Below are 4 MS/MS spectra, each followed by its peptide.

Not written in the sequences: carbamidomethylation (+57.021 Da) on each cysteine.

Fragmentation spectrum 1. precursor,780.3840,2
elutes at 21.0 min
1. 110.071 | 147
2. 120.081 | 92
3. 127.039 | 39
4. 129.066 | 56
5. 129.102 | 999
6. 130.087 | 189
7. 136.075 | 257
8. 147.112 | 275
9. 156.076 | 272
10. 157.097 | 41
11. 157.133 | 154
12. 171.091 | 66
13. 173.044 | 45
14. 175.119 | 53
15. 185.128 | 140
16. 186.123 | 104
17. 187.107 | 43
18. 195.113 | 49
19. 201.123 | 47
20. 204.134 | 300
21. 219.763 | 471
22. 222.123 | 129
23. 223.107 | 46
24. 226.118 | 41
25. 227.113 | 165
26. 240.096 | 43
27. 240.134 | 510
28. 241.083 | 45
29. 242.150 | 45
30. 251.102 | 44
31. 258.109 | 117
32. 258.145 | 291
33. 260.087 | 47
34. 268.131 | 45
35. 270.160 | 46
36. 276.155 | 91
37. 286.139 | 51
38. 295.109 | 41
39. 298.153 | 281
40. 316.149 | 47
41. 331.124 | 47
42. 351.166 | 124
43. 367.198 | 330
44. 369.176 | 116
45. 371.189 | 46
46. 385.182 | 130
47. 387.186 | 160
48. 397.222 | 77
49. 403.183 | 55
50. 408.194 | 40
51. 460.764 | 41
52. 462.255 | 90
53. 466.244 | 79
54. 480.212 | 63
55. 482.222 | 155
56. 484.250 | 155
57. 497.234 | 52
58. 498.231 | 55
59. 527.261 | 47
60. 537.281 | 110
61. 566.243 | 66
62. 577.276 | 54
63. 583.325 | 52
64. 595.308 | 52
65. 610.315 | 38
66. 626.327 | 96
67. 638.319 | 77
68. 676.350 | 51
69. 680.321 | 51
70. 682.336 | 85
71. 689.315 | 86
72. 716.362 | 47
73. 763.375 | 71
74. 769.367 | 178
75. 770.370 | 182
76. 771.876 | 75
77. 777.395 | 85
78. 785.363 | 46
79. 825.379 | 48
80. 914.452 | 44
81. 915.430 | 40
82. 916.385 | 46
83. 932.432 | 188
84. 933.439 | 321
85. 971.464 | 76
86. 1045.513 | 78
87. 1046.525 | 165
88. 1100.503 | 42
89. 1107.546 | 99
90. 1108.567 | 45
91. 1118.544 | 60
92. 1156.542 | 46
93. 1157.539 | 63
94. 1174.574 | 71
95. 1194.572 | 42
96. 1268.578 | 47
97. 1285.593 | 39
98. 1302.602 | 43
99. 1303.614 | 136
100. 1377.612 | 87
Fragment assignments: 147.11 = y1 +K | 204.13 = y2 +G | 367.20 = y3 +Y | 482.22 = y4 +D | 595.31 = y5 +L | 682.34 = y6 +S | 769.37 = y7 +S | 932.43 = y8 +Y | 1045.51 = y9 +I | 1302.60 = y11 +EQ | 258.15 = b2 +EK | 387.19 = b3 +E | 129.10 = y1-18 | 130.09 = y1-17 | 186.12 = y2-18 | 187.11 = y2-17 | 1156.54 = y10-17 | 1285.59 = y11-17 | 240.13 = b2-18 | 369.18 = b3-18 | 497.23 = b4-18 | 610.32 = b5-18 | 771.88 = prec-17^2 | 316.15 = int(SLD) | 371.19 = int(EQI) | 403.18 = int(SSLD) | 136.08 = imm(Y) | 1157.54 = y10-17 iso1
Top candidate: EKEQIYSSLDYGK
ID confidence: 0.99
Mass error: +1.2 ppm
Explained intensity: 43%
Order not shown by the fragments: E1-K2

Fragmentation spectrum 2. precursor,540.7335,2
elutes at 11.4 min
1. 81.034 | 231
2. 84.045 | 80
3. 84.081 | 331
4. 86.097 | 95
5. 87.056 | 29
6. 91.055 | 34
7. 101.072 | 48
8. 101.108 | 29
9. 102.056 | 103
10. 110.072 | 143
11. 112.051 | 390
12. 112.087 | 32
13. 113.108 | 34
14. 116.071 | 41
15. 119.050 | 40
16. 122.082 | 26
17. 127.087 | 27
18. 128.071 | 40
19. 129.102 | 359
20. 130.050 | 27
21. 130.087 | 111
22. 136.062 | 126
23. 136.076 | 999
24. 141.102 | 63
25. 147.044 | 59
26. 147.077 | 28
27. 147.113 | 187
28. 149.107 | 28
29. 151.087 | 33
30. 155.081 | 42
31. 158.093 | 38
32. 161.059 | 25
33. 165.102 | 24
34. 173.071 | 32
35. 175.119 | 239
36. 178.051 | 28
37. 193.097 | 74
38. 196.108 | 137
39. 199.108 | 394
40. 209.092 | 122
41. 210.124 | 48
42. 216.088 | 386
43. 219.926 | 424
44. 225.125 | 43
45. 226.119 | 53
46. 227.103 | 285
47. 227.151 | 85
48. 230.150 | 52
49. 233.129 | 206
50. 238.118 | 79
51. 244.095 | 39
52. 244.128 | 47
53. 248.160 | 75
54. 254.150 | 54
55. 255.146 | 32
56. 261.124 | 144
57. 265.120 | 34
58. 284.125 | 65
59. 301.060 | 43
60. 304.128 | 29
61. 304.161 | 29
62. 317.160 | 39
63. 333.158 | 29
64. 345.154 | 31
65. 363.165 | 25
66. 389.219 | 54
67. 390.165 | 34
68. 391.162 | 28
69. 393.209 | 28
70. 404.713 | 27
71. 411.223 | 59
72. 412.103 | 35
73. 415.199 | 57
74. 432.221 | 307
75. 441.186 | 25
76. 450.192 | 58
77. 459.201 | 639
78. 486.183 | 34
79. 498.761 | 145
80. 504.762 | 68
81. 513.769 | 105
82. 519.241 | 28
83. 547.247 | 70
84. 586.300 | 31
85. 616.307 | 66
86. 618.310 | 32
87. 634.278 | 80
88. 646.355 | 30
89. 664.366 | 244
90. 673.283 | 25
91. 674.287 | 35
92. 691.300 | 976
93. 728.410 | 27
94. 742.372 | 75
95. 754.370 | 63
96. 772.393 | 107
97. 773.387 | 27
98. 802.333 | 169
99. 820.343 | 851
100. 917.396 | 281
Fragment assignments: 175.12 = y1 +R | 304.16 = y2 +E | 432.22 = y3 +Q | 547.25 = y4 +D | 634.28 = y5 +S | 691.30 = y6 +G | 820.34 = y7 +E | 917.40 = y8 +P | 459.20 = y8^2 | 261.12 = b2 +YP | 390.17 = b3 +E | 158.09 = y1-17 | 265.12 = y4-18^2 | 802.33 = y7-18 | 450.19 = y8-18^2 | 233.13 = a2 | 199.11 = int(PE-28) | 209.09 = int(PE-18) | 227.10 = int(PE) | 244.10 = int(DQ) | 284.13 = int(PEG) | 486.18 = int(PEGSD) | 84.05 = imm(E-18) | 101.07 = imm(Q) | 102.06 = imm(E) | 112.09 = imm(R-17) | 136.08 = imm(Y)
Top candidate: YPEGSDQER
ID confidence: 0.99
Mass error: +0.4 ppm
Explained intensity: 52%
Order not shown by the fragments: none

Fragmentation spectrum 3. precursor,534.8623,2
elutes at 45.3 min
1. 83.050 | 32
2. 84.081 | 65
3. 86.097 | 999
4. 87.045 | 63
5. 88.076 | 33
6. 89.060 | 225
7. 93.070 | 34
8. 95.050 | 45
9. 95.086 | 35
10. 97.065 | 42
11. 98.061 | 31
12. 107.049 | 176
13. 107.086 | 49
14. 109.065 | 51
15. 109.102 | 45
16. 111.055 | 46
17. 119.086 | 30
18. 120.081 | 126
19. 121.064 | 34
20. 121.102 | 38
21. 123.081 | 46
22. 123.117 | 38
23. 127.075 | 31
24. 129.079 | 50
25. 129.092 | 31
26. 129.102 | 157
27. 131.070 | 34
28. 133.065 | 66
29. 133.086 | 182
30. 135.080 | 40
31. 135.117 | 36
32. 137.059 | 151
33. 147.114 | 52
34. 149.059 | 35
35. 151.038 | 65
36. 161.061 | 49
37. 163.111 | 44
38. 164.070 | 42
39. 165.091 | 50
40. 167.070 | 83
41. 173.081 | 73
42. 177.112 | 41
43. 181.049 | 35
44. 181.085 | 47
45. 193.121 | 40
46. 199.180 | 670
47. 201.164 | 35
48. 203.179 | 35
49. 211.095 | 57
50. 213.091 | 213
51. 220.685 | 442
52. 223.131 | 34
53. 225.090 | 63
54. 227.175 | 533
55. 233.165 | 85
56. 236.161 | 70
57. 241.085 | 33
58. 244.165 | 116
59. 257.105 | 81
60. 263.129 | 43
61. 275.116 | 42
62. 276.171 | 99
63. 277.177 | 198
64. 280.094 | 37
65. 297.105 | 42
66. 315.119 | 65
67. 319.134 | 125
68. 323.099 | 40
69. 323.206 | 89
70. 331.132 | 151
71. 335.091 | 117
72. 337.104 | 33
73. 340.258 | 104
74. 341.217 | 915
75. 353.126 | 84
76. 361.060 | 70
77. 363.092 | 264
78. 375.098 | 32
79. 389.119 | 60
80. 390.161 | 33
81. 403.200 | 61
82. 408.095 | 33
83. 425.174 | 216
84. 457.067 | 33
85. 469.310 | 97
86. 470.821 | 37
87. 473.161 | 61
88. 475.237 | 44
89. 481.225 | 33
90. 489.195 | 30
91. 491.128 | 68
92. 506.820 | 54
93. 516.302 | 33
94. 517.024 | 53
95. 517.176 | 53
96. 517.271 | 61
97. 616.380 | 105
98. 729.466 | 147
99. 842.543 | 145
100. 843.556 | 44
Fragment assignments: 147.11 = y1 +K | 244.17 = y2 +P | 341.22 = y3 +P | 469.31 = y4 +K | 616.38 = y5 +F | 729.47 = y6 +L | 842.54 = y7 +L | 227.18 = b2 +IL | 340.26 = b3 +L | 129.10 = y1-18 | 323.21 = y3-18 | 199.18 = a2 | 84.08 = imm(K-17) | 86.10 = imm(L/I) | 120.08 = imm(F)
Top candidate: ILLLFKPPK
ID confidence: 0.99
Mass error: -0.6 ppm
Explained intensity: 42%
Order not shown by the fragments: none

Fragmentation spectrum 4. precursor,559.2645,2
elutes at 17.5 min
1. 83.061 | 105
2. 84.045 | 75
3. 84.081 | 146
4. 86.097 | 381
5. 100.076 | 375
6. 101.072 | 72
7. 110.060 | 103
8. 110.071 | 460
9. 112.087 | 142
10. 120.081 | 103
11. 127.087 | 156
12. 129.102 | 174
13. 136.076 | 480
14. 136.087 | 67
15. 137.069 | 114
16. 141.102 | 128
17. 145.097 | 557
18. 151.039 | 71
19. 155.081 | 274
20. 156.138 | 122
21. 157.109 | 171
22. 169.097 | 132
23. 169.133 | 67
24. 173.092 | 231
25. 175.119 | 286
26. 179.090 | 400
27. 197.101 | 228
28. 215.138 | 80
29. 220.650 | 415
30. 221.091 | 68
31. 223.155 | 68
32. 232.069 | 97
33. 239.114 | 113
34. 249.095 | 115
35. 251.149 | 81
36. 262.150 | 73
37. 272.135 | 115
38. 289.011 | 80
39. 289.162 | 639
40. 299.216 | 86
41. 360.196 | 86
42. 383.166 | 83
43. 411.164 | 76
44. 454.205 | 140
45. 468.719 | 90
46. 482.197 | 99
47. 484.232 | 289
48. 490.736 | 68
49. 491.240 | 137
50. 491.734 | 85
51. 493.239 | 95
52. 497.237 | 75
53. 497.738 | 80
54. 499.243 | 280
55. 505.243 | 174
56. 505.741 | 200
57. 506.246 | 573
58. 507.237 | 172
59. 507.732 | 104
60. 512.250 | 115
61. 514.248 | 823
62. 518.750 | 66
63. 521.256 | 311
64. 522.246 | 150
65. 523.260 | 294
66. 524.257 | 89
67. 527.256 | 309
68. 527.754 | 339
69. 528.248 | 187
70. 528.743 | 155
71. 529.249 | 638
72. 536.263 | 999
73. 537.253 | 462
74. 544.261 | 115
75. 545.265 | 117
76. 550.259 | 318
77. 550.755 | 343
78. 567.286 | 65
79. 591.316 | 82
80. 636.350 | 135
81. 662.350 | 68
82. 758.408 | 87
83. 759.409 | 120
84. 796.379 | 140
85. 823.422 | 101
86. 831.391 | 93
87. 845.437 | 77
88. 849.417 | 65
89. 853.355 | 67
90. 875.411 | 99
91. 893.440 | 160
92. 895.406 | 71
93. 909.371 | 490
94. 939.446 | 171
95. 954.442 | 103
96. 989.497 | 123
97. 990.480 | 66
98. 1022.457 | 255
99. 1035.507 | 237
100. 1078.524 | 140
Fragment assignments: 175.12 = y1 +R | 360.20 = y3 +QG | 523.26 = y4 +Y | 636.35 = y5 +I | 796.38 = y6 +C | 954.44 = y8 +GT | 221.09 = b2 +YG | 157.11 = y1-18 | 506.25 = y4-17 | 468.72 = y8-18^2 | 550.26 = prec-18^2 | 550.76 = prec-17^2 | 84.05 = imm(Q-17) | 86.10 = imm(L/I) | 101.07 = imm(Q) | 112.09 = imm(R-17) | 136.08 = imm(Y)
Top candidate: YGTCIYQGR
ID confidence: 0.85
Mass error: +10.9 ppm
Explained intensity: 19%
Order not shown by the fragments: Q7-G8

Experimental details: The digesting enzyme was trypsin. Instrument: Q Exactive HF; fragmentation: HCD.